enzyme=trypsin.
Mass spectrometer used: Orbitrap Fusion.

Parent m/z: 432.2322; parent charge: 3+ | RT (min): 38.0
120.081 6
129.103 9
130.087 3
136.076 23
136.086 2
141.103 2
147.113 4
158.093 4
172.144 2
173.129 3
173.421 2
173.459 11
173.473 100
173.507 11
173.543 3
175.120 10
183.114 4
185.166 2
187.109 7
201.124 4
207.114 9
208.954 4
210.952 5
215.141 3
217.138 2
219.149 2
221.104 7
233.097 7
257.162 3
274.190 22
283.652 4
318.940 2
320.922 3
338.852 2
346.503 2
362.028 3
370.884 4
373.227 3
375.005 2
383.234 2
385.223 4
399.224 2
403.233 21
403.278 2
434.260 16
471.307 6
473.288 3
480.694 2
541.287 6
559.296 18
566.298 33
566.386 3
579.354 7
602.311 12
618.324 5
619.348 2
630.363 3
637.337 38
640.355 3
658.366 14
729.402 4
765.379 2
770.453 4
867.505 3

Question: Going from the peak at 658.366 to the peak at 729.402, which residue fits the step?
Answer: Measured gap 71.036 versus residue mass 71.037: a match to alanine (A).

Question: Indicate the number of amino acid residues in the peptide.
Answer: A total of 11 residues.

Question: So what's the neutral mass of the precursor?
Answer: With 1.00728 as the proton mass, (m/z − 1.00728) × 3 = 1293.675 Da.

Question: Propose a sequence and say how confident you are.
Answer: KMIEGVAYEVR - 0.99

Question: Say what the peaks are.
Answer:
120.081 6 none
129.103 9 none
130.087 3 none
136.076 23 immonium Y
136.086 2 none
141.103 2 none
147.113 4 none
158.093 4 y1-NH3
172.144 2 none
173.129 3 none
173.421 2 none
173.459 11 none
173.473 100 none
173.507 11 none
173.543 3 none
175.120 10 y1
183.114 4 none
185.166 2 none
187.109 7 none
201.124 4 none
207.114 9 none
208.954 4 none
210.952 5 none
215.141 3 none
217.138 2 none
219.149 2 none
221.104 7 none
233.097 7 none
257.162 3 y2-NH3
274.190 22 y2
283.652 4 y4++
318.940 2 none
320.922 3 none
338.852 2 none
346.503 2 none
362.028 3 none
370.884 4 none
373.227 3 b3
375.005 2 none
383.234 2 none
385.223 4 y3-H2O
399.224 2 IEGV internal
403.233 21 y3
403.278 2 none
434.260 16 none
471.307 6 none
473.288 3 none
480.694 2 none
541.287 6 b5-H2O
559.296 18 b5
566.298 33 y4
566.386 3 none
579.354 7 none
602.311 12 none
618.324 5 none
619.348 2 none
630.363 3 none
637.337 38 y5
640.355 3 b6-H2O
658.366 14 b6
729.402 4 b7
765.379 2 none
770.453 4 none
867.505 3 none

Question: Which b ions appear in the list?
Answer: b3, b5, b6 and b7.

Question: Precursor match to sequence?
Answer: Theoretical m/z 432.2323; mass error -0.3 ppm.